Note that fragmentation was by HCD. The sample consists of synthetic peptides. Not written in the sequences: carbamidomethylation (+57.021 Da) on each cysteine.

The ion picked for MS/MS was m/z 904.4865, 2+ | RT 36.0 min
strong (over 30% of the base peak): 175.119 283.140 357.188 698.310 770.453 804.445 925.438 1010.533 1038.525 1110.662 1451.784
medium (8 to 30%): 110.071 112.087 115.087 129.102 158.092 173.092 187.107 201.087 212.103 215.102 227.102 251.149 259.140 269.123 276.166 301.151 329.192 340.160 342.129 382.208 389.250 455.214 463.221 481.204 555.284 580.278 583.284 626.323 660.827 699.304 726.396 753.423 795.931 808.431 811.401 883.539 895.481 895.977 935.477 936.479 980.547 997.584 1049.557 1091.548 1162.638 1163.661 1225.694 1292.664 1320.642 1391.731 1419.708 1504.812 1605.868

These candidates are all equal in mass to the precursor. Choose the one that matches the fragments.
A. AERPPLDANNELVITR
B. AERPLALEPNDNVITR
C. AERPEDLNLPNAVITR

The peptide is AERPEDLNLPNAVITR (C). Number of matched b and y ions: 11 for A, 11 for B and 22 for C.

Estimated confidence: 0.99
Annotated peaks: [(112.09, "imm(R-NH3)"), (158.09, "y1-NH3"), (173.09, "a2"), (175.12, "y1"), (201.09, "b2"), (212.10, "int. PN"), (227.10, "int. PE"), (259.14, "y2-NH3"), (276.17, "y2"), (283.14, "int. PNA"), (329.19, "a3"), (340.16, "b3-NH3"), (342.13, "int. PED"), (357.19, "b3"), (382.21, "int. PNAV"), (389.25, "y3"), (455.21, "int. PEDL"), (463.22, "b8++"), (555.28, "a5"), (583.28, "b5"), (660.83, "b12++"), (698.31, "b6"), (726.40, "y13++"), (753.42, "y7-NH3"), (770.45, "y7"), (795.93, "y14-NH3++"), (804.45, "y14++"), (808.43, "b15-H2O++"), (811.40, "b7"), (883.54, "y8"), (895.48, "precursor-H2O++"), (895.98, "precursor-NH3++"), (925.44, "b8"), (980.55, "y9-NH3"), (997.58, "y9"), (1010.53, "a9"), (1038.53, "b9"), (1110.66, "y10"), (1225.69, "y11"), (1292.66, "a12"), (1320.64, "b12"), (1391.73, "a13"), (1419.71, "b13"), (1451.78, "y13")]